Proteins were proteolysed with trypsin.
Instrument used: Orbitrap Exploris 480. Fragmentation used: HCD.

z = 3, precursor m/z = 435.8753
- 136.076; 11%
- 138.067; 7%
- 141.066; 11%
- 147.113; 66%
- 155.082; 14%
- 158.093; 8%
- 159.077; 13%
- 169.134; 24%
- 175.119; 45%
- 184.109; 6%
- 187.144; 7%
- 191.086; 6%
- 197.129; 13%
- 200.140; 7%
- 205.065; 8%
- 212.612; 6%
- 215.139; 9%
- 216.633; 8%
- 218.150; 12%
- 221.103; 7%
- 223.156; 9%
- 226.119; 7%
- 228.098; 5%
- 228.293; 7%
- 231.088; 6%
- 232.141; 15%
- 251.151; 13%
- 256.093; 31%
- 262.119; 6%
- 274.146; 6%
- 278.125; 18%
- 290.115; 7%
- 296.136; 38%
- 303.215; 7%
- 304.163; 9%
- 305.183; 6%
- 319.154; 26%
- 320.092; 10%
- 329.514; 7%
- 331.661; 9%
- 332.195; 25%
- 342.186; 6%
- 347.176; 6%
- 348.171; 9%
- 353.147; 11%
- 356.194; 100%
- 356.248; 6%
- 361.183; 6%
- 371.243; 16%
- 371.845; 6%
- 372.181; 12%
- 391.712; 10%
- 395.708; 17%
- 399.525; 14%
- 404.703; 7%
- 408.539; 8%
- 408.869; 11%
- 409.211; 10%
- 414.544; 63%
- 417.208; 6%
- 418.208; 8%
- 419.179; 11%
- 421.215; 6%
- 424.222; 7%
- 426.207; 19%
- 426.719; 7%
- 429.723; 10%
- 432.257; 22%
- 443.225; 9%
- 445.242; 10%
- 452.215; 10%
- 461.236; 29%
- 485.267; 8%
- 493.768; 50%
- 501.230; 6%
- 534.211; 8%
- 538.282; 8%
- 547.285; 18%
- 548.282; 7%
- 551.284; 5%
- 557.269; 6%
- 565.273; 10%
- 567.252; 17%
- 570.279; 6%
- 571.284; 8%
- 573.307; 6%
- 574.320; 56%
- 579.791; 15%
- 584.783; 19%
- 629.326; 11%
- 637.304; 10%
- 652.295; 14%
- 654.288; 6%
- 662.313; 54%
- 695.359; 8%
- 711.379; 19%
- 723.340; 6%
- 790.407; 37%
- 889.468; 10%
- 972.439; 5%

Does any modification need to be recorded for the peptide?
Yes, the peptide is modified: oxidation on M1.

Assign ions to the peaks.
* 141.066 = b2-CH4SO
* 147.113 = y1
* 205.065 = b2
* 216.633 = y3²⁺
* 256.093 = b3-CH4SO
* 274.146 = y4²⁺
* 303.215 = y2
* 320.092 = b3
* 329.514 = y8³⁺
* 331.661 = y5²⁺
* 353.147 = b4-CH4SO
* 395.708 = y6²⁺
* 414.544 = parent-CH4SO³⁺
* 432.257 = y3
* 445.242 = y7²⁺
* 452.215 = b5-CH4SO
* 493.768 = y8²⁺
* 547.285 = y4
* 551.284 = y9²⁺
* 571.284 = y10-NH3²⁺
* 579.791 = y10²⁺
* 662.313 = y5
* 790.407 = y6
* 889.468 = y7

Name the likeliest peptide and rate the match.
M(ox)GDPVKDDERK [very strong]